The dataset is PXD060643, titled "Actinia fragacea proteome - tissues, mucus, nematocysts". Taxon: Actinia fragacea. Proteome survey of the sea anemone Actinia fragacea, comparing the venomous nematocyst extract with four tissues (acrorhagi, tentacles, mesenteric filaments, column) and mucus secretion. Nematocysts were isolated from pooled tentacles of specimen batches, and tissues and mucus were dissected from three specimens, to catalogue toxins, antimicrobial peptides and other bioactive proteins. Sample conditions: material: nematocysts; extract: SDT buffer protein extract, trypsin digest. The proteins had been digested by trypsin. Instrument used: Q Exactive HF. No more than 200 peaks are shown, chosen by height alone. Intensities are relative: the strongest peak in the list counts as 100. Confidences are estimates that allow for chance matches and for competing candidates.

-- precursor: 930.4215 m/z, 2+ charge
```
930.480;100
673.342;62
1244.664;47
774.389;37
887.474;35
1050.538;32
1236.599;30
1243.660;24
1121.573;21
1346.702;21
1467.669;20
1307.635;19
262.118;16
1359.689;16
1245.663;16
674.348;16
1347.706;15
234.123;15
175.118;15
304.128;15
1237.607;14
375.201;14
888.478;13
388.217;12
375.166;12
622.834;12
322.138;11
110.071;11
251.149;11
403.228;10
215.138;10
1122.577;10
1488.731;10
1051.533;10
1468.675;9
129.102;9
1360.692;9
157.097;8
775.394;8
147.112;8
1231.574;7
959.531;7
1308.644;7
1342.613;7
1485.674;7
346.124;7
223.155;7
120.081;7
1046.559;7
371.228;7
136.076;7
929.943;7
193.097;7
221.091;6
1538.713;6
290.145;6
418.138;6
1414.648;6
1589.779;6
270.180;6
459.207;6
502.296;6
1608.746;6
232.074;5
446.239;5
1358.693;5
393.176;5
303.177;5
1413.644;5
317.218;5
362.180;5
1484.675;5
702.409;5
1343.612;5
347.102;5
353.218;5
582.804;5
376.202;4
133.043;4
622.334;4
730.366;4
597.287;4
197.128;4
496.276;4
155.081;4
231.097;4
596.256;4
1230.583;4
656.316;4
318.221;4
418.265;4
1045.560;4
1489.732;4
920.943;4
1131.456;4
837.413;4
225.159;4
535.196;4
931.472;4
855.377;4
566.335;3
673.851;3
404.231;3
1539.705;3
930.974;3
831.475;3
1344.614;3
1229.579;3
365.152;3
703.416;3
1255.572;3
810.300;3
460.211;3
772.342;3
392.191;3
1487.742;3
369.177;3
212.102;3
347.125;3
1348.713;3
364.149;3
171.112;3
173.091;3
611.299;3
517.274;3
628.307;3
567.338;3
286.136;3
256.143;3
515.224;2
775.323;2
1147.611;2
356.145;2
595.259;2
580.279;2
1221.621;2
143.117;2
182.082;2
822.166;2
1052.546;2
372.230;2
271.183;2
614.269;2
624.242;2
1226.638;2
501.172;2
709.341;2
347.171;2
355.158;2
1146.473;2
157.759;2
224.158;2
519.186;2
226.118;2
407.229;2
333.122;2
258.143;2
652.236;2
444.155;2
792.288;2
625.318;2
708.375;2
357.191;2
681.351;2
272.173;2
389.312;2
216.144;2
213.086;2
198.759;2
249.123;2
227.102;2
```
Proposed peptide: GYTAC[+57.0215]ADAYLTPC[+57.0215]IQR
Certainty: 99%
PTMs: carbamidomethylation on C5 and carbamidomethylation on C13
Elemental formula: C79H122N22O26S2
Precursor error: -3.1 ppm
Explained intensity: 37%
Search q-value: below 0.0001
From protein: 5-oxoprolinase-like (LOC116292573, A0A6P8HIV0)
Order not shown by the fragments: G1-Y2, P12-I14
Fragment annotation: immonium C(cam) 133.043, immonium Y 136.076, y1 175.118, a2 193.097, b2 221.091, y2 303.177, b3-H2O 304.128, b3 322.138, internal-TAC[+57.0215] 333.122, internal-C[+57.0215]AD 347.102, b4-H2O 375.166, b4 393.176, internal-AC[+57.0215]AD 418.138, b5-H2O 535.196, b6 624.242, y5-NH3 656.316, y5 673.342, y5 M+1 674.348, y6 774.389, y6 M+1 775.394, b8-H2O 792.288, b8 810.300, y7 887.474, y7 M+1 888.478, y8 1050.538, y8 M+1 1051.533, y9 1121.573, y9 M+1 1122.577, y10 1236.599, y10 M+1 1237.607, y11 1307.635, y11 M+1 1308.644, y12 1467.669, y12 M+1 1468.675, y13 1538.713, y13 M+1 1539.705
Another precursor seems to contribute: GVLTEDPTSQQSLVIDR (2+, m/z 929.48): b2 157.097, b3 270.180, y2 290.145, b4 371.228, y3 403.228, y4 502.296, y6 702.409, y9 1045.560, y11 1243.660, y12 1358.693